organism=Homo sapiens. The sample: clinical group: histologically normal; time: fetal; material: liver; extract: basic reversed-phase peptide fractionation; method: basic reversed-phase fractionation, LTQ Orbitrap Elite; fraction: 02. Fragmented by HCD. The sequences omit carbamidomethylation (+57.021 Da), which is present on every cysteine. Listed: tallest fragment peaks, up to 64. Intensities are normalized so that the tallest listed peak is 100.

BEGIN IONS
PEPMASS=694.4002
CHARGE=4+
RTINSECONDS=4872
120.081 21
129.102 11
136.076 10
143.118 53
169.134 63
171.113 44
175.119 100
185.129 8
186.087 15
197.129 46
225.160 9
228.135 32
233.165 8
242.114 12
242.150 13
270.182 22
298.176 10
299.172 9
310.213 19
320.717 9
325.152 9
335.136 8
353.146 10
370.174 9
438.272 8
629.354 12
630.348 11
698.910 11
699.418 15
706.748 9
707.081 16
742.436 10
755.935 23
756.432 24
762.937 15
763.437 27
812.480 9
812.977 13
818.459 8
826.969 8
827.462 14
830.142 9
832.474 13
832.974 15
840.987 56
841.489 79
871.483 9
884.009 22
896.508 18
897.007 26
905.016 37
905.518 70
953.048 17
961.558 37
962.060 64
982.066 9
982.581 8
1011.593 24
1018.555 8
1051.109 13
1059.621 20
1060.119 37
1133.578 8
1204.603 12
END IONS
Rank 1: GLVQGTTPVLQGLNGAVFRPEVPLRR
ID confidence: very likely, 90%
Modifications: none | Elemental formula: C124H208N38O34 | Mass error: +0.1 ppm | Protein match: D-3-phosphoglycerate dehydrogenase (PHGDH, O43175) | Position in protein: 436-461
Interpreted peaks:
120.081  immonium F
143.118  a2
171.113  b2
175.119  y1
228.135  internal-GAV
270.182  b3
298.176  internal-TPV
299.172  internal-LQG
310.213  internal-PVL
320.717  y5++
438.272  internal-PVLQ
698.910  y12++
706.748  y19+++
707.081  y19+++ iso1
755.935  y13++
756.432  y13++ iso1
812.480  y14++
812.977  y14++ iso1
832.474  y15-NH3++
832.974  y15-NH3++ iso1
840.987  y15++
841.489  y15++ iso1
896.508  y16-NH3++
897.007  y16-NH3++ iso1
905.016  y16++
905.518  y16++ iso1
953.048  y17-NH3++
961.558  y17++
962.060  y17++ iso1
1051.109  y19-NH3++
1059.621  y19++
1060.119  y19++ iso1